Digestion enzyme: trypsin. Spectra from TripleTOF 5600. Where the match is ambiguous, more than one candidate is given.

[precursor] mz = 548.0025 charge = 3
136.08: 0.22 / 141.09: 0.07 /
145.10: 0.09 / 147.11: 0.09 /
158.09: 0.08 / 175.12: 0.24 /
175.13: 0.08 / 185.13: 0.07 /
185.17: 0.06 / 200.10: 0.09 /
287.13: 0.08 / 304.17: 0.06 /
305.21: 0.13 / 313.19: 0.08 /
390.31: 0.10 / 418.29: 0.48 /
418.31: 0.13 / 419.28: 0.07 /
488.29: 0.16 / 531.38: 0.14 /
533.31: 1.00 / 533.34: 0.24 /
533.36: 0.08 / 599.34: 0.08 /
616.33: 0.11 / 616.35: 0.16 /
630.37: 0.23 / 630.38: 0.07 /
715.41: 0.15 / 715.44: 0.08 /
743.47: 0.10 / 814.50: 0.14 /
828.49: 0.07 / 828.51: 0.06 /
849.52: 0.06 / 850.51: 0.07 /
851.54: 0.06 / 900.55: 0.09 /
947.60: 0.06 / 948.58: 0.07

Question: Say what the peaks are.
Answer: y1-17 at 158.09; y2-17 at 287.13; y2 at 304.17; intact tag at 305.21; internal QAI at 313.19; a1 at 390.31; b1 at 418.29; y4 at 488.29; y5 at 616.33; b3 at 630.38; y6 at 715.41; b4 at 743.47; b5 at 814.50; y7 at 828.49

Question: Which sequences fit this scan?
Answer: (+304.21)-IDPLALVQAIER
Est. probability: 0.99

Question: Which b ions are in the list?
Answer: b1, b3, b4 and b5.

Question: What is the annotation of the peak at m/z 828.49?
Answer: At m/z 828.49: y7, corresponding to the last 7 residues (LVQAIER), charge 1+.